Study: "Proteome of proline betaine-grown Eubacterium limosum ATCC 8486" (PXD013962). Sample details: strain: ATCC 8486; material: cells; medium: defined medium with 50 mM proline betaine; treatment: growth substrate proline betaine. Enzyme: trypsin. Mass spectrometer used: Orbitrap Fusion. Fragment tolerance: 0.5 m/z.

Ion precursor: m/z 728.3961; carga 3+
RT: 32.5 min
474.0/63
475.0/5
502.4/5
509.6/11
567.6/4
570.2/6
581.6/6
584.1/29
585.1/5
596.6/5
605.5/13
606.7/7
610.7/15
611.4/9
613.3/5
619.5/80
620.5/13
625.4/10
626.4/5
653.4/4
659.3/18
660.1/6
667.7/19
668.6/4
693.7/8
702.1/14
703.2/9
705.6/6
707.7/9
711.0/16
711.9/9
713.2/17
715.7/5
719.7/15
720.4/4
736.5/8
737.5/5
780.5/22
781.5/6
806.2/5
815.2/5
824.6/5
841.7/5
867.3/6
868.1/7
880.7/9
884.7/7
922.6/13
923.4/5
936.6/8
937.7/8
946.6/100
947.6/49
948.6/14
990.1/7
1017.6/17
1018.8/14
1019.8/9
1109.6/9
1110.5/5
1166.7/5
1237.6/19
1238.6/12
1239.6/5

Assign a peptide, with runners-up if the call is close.
KIYGYQVENAAPLYAEILK
Confidence: 0.99

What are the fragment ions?
y8 946.6; b11^2 619.5; y8^2 474.0; y8 13C 947.6; b10^2 584.1; b11 1237.6; b12^2 667.7; y9 1017.6; b11 13C 1238.6; y9^2 509.6; b5 625.4; y6 736.5; b10 1166.7; b15^2 841.7; y4 502.4; y6 13C 737.5; b14^2 806.2; b5 13C 626.4

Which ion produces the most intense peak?
The peak at m/z 946.6 is y8: the last 8 residues (PLYAEILK), charge 1+.